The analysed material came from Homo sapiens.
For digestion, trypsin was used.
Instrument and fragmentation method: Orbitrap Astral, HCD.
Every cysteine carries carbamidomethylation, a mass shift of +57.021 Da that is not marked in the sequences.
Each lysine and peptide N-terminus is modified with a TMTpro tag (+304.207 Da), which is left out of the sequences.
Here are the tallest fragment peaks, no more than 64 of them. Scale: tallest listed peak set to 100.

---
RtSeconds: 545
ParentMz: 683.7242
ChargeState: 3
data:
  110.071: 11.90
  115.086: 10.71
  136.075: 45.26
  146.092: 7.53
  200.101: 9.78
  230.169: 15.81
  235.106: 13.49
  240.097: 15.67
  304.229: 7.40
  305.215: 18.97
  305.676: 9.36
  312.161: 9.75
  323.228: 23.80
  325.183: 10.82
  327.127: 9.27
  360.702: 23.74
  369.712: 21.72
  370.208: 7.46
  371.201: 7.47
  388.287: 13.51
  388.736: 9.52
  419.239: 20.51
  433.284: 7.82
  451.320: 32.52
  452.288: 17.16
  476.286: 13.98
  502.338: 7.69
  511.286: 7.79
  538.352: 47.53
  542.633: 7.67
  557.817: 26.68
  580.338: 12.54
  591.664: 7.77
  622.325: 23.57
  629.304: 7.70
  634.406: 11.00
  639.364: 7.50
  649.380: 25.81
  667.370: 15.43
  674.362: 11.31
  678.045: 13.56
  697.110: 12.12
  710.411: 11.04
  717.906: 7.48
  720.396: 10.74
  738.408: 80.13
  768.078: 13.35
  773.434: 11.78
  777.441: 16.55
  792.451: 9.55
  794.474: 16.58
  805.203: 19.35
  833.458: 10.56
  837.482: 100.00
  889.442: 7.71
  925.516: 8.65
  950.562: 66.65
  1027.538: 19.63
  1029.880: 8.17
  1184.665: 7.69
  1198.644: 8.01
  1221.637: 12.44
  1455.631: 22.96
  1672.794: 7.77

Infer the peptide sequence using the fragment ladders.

The neutral mass of the precursor (m/z 683.7242, 3+) is 2048.151 Da.

The y ladder begins at 19.018 (water plus a proton) and is read from the C-terminus:
y1 451.320: +432.302 = K(+304.21)
y2 538.352: +87.032 = S
y4 794.474: +256.122 = maybe Q + Q
Step from the last y ion to MH+: 1254.68 = an unread stretch

b fragments, read from the N-terminus, starting with one proton (1.007):
b1 452.288: +451.281 = F with the terminal +304.21
b2 580.338: +128.050 = Q
b3 667.370: +87.032 = S
b4 738.408: +71.038 = A
b5 837.482: +99.074 = V
b6 950.562: +113.080 = L/I
b8 1184.665: +234.103 = a gap (could be A + Y, or F + S, or H + P, in either order)

Joining the ladders at b 1184.665 and y 794.474: 71.03 = A

So far the sequence reads FQSAVL{234.103}A{256.122}SK, with masses in place of the unread parts. Read L as L or I.

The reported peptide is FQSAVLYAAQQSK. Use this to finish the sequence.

The gap of 234.103 is YA, calculated 234.100.
The gap of 256.122 is QQ, calculated 256.117.
Total: 2048.155 Da calculated, 2048.151 Da from the precursor.

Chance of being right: 99%
Peak labels: 136.075 = immonium Y | 200.101 = internal AQ | 235.106 = internal YA | 305.215 = tag ion | 388.736 = y4-H2O^2+ | 451.320 = y1 | 452.288 = b1 | 538.352 = y2 | 580.338 = b2 | 649.380 = y3-NH3 | 667.370 = b3 | 678.045 = precursor-NH3^3+ | 710.411 = a4 | 720.396 = b4-H2O | 738.408 = b4 | 777.441 = y4-NH3 | 794.474 = y4 | 837.482 = b5 | 950.562 = b6 | 1184.665 = b8